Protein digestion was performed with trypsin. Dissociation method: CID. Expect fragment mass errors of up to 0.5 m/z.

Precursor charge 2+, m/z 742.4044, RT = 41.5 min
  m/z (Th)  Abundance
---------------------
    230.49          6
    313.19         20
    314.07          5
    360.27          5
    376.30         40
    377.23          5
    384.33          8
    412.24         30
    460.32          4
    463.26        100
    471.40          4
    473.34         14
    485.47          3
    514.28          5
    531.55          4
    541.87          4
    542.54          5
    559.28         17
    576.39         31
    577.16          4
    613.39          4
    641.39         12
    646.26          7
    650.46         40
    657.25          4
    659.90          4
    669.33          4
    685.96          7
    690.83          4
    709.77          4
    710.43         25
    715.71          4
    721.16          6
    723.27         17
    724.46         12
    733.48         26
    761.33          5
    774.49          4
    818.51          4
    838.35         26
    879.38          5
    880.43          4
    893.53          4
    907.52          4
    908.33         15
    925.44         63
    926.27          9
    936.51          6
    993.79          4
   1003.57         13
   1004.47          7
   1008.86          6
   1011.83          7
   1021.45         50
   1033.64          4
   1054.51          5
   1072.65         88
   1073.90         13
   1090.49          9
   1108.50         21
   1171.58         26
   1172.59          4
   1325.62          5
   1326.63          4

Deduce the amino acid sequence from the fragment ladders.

Since the precursor at m/z 742.4044 has charge 2+, its neutral mass is 1482.794 Da.

The y ladder begins at 19.018 (water plus a proton) and is read from the C-terminus:
y1 376.30: +357.28 = K(+229.16)
y2 463.26: +86.96 = S
y3 576.39: +113.13 = L/I
y4 723.27: +146.88 = perhaps F, or M(+15.99)
y5 838.35: +115.08 = D
y6 925.44: +87.09 = S
y7 1072.65: +147.21 = F
y8 1171.58: +98.93 = V
Subtracting the last y ion from MH+: 312.22 = perhaps R + R

Stepping through the b ions from the N-terminus, beginning from a proton (1.007):
b? 313.19: +312.18 = perhaps R + R
b? 412.24: +99.05 = V
b? 559.28: +147.04 = F
b? 646.26: +86.98 = S
b? 761.33: +115.07 = D
b? 908.33: +147.00 = perhaps F, or M(+15.99)
b? 1021.45: +113.12 = L/I
b? 1108.50: +87.05 = S
From the end of the b ladder to the whole peptide (MH+, less water): 357.29 = K(+229.16)

Together the steps give <gap 312.18>VFSD<gap 147.00>LSK[TMT6plex], with each open stretch written as its mass. I and L are not distinguished.

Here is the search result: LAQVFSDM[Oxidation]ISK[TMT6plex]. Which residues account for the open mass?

312.18 = LAQ (calculated 312.180)
147.00 = M[Oxidation] (calculated 147.035)
Peptide mass: 1482.796 Da (calculated).

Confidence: secure
Assigned peaks: 376.30 = y1+ | 463.26 = y2+ | 576.39 = y3+ | 723.27 = y4+ | 838.35 = y5+ | 925.44 = y6+ | 1072.65 = y7+ | 1171.58 = y8+ | 650.46 = y9++ | 685.96 = y10++ | 313.19 = b3+ | 412.24 = b4+ | 559.28 = b5+ | 646.26 = b6+ | 761.33 = b7+ | 908.33 = b8+ | 1021.45 = b9+ | 1108.50 = b10+ | 907.52 = y6-H2O+ | 1054.51 = y7-H2O+ | 641.39 = y9-H2O++ | 1003.57 = b9-H2O+ | 1090.49 = b10-H2O+ | 384.33 = a4+ | 733.48 = prec-H2O++ | 377.23 = y1+ M+1 | 926.27 = y6+ M+1 | 1172.59 = y8+ M+1